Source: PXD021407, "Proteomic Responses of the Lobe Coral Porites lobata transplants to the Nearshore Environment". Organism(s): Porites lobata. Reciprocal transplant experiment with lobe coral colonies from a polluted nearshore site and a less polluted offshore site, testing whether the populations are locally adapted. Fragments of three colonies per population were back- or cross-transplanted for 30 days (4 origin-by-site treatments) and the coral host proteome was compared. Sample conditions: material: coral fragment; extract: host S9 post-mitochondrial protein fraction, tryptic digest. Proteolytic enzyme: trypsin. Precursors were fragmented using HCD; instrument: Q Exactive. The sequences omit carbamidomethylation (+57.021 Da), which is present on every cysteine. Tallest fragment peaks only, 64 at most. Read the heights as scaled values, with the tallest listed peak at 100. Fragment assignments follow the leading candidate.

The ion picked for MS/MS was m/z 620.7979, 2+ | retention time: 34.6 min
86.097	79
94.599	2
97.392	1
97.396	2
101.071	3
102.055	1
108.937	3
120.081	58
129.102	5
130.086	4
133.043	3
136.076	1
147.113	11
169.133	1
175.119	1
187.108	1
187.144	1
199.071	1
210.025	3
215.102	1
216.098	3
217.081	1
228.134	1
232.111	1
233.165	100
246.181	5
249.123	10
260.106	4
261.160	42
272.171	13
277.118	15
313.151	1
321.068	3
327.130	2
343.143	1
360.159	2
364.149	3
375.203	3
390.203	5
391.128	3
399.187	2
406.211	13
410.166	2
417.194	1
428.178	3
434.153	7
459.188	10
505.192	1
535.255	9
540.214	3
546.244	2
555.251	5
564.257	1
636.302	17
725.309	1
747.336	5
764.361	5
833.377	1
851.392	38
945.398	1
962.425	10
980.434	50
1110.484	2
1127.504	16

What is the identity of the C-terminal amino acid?
It is lysine (K).

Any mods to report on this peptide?
No, there is none to report.

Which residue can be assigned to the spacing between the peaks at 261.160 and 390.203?
Delta = 129.043; match: glutamate (E) (residue mass 129.043).

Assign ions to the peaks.
y1 +K at 147.113, y2 +V at 246.181, y3 +C at 406.211, y4 +E at 535.255, y5 +T at 636.302, y6 +Q at 764.361, y7 +S at 851.392, y8 +E at 980.434, y9 +F at 1127.504, y9^2 at 564.257, b2 +IF at 261.160, b3 +E at 390.203, y1-H2O at 129.102, y1-NH3 at 130.086, y6-NH3 at 747.336, y7-H2O at 833.377, y7-H2O^2 at 417.194, y8-H2O at 962.425, y9-NH3 at 1110.484, y9-H2O^2 at 555.251, a2 at 233.165, int ES-H2O at 199.071, int SQ at 216.098, int ES at 217.081, int CV-CO at 232.111, int FE-CO at 249.123, int CV at 260.106, int FE at 277.118, int FES at 364.149, int TEC at 391.128, L/I immonium at 86.097, Q immonium at 101.071, E immonium at 102.055, F immonium at 120.081, C(cam) immonium at 133.043

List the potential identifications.
IFESQTECVK [firm]

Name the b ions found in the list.
b2 and b3.